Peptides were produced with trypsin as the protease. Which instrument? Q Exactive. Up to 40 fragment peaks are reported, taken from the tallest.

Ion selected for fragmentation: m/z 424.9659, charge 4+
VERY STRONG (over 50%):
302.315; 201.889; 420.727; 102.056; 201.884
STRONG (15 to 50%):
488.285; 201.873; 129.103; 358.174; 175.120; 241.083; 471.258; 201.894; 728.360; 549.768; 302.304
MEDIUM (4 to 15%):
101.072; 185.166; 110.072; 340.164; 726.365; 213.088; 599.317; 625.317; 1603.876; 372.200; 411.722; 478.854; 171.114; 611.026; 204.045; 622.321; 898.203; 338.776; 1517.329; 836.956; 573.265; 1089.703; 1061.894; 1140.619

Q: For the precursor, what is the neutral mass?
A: 1695.834 Da. Working: subtract the proton mass 1.00728 from the m/z, then multiply by 4.

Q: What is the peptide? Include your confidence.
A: KNDLQEEPTSSHRR
Confidence: firm
Other possibilities: none

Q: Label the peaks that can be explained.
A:
101.07,immonium Q
102.06,immonium E
110.07,immonium H
175.12,y(1)
340.16,b(3)-18
358.17,b(3)
372.20,y(6)^2
411.72,y(7)-18^2
420.73,y(7)^2
471.26,b(4)
549.77,y(9)^2
599.32,b(5)
625.32,y(5)-17
726.37,y(6)-17
728.36,b(6)

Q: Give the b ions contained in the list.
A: b3, b4, b5 and b6.

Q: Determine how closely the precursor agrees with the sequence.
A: The error is +3.3 ppm, given a calculated m/z of 424.9645.

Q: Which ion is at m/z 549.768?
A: The annotation at m/z 549.768 is y(9)^2, which stands for the last 9 residues (EEPTSSHRR), charge 2+.